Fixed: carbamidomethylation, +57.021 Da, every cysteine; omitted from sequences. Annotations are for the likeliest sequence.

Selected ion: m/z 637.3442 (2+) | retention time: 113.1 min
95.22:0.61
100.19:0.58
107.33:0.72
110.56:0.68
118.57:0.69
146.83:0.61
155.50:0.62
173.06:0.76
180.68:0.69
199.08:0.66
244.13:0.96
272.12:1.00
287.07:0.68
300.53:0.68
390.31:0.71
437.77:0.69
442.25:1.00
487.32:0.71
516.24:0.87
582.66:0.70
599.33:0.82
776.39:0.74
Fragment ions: 487.32 y4, 776.39 y6, 173.06 b2, 272.12 b3, 599.33 y5-NH3, 244.13 a3
Leading candidate: DGVILCELINK
Conf.: 0.90
Molecular formula: C55H96N14O18S; Calculated mass: 1272.6748 Da; Error: -0.7 ppm; Share of listed intensity explained: 31%; Bonds covered: 4 of 10; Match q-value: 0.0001; Observed mass: 1272.674 Da; Residues whose order the peaks leave open: D1-G2, C6-E7, L8-K11

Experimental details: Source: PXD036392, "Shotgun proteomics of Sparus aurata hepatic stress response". Sample origin: Sparus aurata. Proteolysis: trypsin. Instrument used: Q Exactive.